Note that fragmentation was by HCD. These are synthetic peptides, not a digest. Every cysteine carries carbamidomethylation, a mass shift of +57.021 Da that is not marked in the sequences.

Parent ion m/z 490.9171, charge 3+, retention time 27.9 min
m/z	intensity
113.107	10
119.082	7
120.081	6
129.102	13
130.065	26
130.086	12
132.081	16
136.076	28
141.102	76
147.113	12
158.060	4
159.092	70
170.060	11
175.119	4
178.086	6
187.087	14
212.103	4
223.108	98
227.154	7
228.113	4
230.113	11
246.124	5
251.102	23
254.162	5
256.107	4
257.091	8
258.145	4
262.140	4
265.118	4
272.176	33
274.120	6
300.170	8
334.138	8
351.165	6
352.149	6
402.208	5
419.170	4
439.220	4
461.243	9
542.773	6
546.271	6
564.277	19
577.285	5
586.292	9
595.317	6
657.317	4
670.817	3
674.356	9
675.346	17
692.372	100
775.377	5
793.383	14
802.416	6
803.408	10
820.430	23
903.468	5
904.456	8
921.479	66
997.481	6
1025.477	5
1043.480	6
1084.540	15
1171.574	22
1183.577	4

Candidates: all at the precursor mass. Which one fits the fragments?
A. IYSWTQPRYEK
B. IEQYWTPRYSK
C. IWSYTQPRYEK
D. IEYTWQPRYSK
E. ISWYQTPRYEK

C, peptide IWSYTQPRYEK. Ion matches (b and y): 7 for A, 1 for B, 12 for C, 1 for D and 8 for E.

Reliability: firm, 98%
Interpreted peaks: 147.11 y1, 439.22 y3, 595.32 y4, 692.37 y5, 820.43 y6, 921.48 y7, 461.24 y7^2, 1084.54 y8, 542.77 y8^2, 1171.57 y9, 586.29 y9^2, 300.17 b2, 129.10 y1-H2O, 130.09 y1-NH3, 258.15 y2-H2O, 674.36 y5-H2O, 675.35 y5-NH3, 802.42 y6-H2O, 803.41 y6-NH3, 402.21 y6-NH3^2, 903.47 y7-H2O, 904.46 y7-NH3, 577.29 y9-H2O^2, 670.82 y10-NH3^2, 272.18 a2, 212.10 int TQ-H2O, 223.11 int SY-CO, 230.11 int TQ, 246.12 int WS-CO, 251.10 int SY, 254.16 int PR, 256.11 int WS-H2O, 265.12 int YT, 274.12 int WS, 334.14 int SYT-H2O, 352.15 int SYT, 546.27 int PRYE, 136.08 imm. Y, 159.09 imm. W